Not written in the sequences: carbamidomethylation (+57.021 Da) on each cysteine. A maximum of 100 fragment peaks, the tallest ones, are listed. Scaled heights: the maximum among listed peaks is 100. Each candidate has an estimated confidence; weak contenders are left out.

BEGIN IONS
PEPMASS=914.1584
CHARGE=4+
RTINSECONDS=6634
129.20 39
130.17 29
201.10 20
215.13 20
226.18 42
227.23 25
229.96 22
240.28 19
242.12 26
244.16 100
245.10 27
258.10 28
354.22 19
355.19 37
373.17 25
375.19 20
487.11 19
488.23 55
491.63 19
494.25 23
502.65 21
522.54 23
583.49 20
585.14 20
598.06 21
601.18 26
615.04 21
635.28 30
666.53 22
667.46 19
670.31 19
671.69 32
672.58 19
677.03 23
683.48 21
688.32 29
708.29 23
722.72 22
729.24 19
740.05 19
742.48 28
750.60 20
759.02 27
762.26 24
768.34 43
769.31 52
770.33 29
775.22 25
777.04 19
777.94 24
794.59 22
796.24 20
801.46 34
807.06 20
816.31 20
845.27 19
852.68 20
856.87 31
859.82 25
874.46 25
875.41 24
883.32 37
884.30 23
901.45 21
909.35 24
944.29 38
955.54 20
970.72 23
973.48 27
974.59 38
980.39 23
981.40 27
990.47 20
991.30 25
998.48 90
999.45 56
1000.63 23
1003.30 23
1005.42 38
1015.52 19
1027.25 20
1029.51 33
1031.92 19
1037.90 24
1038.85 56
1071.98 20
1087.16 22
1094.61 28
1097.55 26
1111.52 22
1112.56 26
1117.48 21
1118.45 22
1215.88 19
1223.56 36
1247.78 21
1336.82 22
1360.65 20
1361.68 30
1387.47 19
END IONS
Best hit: IIEHS(ph)DVENENVKDNEELQEIDNVS(ph)LDEPK
Confidence: near certain
Calculated monoisotopic mass: 3652.5707 Da | Matched intensity: 34% | Protein: Ubiquitin carboxyl-terminal hydrolase 1 (UBP1, P25037) | Position in protein: 614-643 | Organism: Saccharomyces cerevisiae | Residues the ladder does not order: I1-D6, E10-N11, V12-K13, D14-E16, L18-D22, N23-V24, P29-K30
Ions assigned: 129.20: y1-H2O, 226.18: y2-H2O, 244.16: y2, 373.17: y3, 488.23: y4, 601.18: y5, 670.31: y6-H3PO4, 768.34: y6, 769.31: y7-H3PO4, 770.33: y7-H3PO4 iso1, 775.22: b6, 794.59: b13^2, 874.46: b7, 883.32: y8-H3PO4, 884.30: y8-H3PO4 iso1, 973.48: b16^2, 981.40: y8, 998.48: y9-H3PO4, 999.45: y9-H3PO4 iso1, 1003.30: b8, 1037.90: b17^2, 1094.61: b18^2 or b27^3, 1111.52: y10-H3PO4, 1117.48: b9, 1360.65: b11, 1361.68: b12-H3PO4

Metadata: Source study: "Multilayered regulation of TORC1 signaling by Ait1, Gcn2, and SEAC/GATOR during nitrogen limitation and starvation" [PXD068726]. Taxon: Saccharomyces cerevisiae. Proteins were digested with trypsin. Which instrument? Orbitrap Fusion Lumos. Expect fragment mass errors of up to 0.5 m/z.